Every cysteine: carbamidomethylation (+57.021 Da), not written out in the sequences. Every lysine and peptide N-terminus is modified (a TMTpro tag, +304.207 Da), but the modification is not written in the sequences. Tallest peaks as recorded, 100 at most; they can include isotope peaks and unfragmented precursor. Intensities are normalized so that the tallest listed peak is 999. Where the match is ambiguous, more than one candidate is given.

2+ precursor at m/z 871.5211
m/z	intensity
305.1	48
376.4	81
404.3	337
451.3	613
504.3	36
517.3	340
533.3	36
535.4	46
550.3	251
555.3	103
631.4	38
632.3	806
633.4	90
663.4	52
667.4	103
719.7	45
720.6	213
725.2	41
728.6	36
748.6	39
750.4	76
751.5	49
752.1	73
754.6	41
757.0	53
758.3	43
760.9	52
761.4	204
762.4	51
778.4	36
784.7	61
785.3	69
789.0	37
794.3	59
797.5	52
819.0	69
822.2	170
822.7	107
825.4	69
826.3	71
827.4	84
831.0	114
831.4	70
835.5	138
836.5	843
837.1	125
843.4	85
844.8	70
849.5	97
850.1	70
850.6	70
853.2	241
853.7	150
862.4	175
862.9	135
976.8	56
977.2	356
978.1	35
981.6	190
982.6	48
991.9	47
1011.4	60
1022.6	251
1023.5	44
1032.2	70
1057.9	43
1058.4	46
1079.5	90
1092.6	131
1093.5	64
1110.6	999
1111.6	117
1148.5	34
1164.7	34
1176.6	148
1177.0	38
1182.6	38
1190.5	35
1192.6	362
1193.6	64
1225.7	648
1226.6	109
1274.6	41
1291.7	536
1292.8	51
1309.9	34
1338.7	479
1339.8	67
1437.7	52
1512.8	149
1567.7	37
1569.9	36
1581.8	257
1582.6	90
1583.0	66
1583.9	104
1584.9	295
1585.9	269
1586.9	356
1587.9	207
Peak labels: a(1) 376.4, b(1) 404.3, y(1) 451.3, b(2) 517.3, y(2)-17 533.3, y(2) 550.3, b(3) 632.3, b(3) iso1 633.4, y(3) 663.4, y(4) 720.6, b(4) 761.4, b(4) iso1 762.4, y(5)-18 849.5, precursor-18(2+) 862.4, y(6) 981.6, y(6) iso1 982.6, b(6) 1022.6, b(6) iso1 1023.5, b(7) 1079.5, y(7)-18 1092.6, y(7) 1110.6, y(7) iso1 1111.6, b(8) 1192.6, b(8) iso1 1193.6, y(8) 1225.7, y(8) iso1 1226.6, b(9) 1291.7, b(9) iso1 1292.8, y(9) 1338.7, y(9) iso1 1339.8
Likeliest peptide: VLDENFGIVK (0.99)
Mods: only the fixed ones | Bonds covered: 8 of 9 | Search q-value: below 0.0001 | Organism: Streptomyces formicae | Measured neutral mass: 1741.028 Da | Stretches of unproven order: N5-F6

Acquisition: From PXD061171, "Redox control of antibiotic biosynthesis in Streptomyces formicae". Species of origin: Streptomyces formicae. Sample conditions: material: whole-cell biomass; medium: SFM agar; time: 5 days growth. Digest: trypsin. The instrument was Orbitrap Eclipse, and the fragmentation method was CID. Fragment tolerance: 0.5 m/z.